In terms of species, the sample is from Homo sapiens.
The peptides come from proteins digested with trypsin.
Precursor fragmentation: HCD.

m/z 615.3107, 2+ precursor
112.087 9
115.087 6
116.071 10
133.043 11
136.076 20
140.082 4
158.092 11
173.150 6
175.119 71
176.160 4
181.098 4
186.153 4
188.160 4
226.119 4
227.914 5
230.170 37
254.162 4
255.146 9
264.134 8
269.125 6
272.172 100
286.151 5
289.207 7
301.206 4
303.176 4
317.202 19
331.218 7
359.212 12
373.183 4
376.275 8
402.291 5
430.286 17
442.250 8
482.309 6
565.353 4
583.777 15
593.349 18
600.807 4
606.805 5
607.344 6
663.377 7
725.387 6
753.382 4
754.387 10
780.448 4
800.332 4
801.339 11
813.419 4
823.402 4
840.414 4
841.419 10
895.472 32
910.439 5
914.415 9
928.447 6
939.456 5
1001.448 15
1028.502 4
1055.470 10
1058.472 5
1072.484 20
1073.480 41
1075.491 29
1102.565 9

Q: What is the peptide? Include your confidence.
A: [+229.1629]-SIYC[+57.0215]SSQR
Match probability: 0.99
Lower-ranked matches: none close

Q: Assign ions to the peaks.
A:
112.087	immonium R-NH3
133.043	immonium C(cam)
136.076	immonium Y
158.092	y1-NH3
175.119	y1
230.170	tag ion
286.151	y2-NH3
289.207	a1
303.176	y2
317.202	b1
373.183	y3-NH3
402.291	a2
430.286	b2
565.353	a3
593.349	b3
606.805	precursor-NH3^2+
725.387	a4
753.382	b4
800.332	y6
840.414	b5

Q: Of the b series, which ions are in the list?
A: b1, b2, b3, b4 and b5.